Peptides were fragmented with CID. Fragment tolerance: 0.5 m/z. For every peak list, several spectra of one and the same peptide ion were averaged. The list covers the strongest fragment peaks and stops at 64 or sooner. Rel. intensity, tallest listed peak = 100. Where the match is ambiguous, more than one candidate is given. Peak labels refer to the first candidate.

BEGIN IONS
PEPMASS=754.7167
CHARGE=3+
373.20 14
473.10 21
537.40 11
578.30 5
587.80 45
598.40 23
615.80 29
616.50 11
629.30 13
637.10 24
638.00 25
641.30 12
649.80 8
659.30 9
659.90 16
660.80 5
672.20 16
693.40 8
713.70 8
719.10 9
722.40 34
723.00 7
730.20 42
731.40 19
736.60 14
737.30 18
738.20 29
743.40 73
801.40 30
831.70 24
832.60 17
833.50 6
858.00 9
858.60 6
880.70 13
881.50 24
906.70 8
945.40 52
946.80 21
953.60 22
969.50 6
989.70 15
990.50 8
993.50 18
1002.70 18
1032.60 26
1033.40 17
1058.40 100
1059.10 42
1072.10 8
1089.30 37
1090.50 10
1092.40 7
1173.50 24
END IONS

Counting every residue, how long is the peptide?
It contains 21 residues.

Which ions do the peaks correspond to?
y3 at 373.20, y6 at 730.20, y7 at 801.40, y9 at 989.70, y11 at 1173.50, y11^2 at 587.80, y12^2 at 615.80, y13^2 at 659.30, b6 at 719.10, b9 at 1032.60, b10 at 1089.30, b12^2 at 637.10, y5-NH3 at 598.40, y11-H2O^2 at 578.30, b14-H2O^2 at 722.40, b8 or b18^2 at 945.40, b20^2 or y20^2 at 1058.40, b9 iso1 at 1033.40, b10 iso1 at 1090.50

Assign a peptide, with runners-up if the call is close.
  M[+15.9949]PSC[+57.0215]INIISGPSSTADIELIK, probability 99%

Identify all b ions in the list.
b6, b9, b10 and b12.

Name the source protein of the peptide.
Uncharacterized protein YkgG (ykgG, P77433), residues 193 to 213.

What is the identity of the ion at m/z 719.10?
m/z: 719.10 | Ion: b6 | Description: the first 6 residues (MPSCIN), charge 1+

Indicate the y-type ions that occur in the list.
y3, y6, y7, y9, y11, y12 and y13.